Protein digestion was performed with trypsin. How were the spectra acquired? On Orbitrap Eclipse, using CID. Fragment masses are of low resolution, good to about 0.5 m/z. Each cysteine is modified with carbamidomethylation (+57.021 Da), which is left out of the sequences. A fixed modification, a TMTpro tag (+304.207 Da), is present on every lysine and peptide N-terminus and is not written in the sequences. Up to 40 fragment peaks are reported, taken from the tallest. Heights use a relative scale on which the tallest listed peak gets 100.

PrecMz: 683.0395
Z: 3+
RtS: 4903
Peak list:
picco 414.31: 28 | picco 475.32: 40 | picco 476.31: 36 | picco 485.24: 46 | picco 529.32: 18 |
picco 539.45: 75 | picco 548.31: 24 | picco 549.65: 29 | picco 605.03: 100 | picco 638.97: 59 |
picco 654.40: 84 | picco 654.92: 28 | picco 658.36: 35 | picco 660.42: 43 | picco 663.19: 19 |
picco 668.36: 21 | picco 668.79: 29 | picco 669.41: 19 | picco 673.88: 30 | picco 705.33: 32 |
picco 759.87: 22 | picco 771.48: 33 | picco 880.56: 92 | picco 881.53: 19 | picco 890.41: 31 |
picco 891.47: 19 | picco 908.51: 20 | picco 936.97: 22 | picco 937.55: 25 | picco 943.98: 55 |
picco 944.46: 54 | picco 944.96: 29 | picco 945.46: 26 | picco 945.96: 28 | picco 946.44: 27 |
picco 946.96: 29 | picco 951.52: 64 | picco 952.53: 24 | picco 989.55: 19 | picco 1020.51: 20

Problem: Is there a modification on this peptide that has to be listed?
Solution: Nope.

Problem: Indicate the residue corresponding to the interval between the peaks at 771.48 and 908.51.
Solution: That is a gap of 137.03, so it matches histidine (H) (residue mass 137.06).

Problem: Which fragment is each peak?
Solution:
ion	m/z
b11++	880.56
b7++	638.97
y5	658.36
y6	771.48
a2	548.31
b12++	936.97
b9++	759.87
y7	908.51
y4	529.32

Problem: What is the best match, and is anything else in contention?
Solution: RDWETFHIEQLLR
Probability: 0.99
Could also be: none close

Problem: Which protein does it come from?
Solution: Acyl-CoA:diacylglycerol acyltransferase (KY5_0218c, A0A291Q153), residues 144 to 156.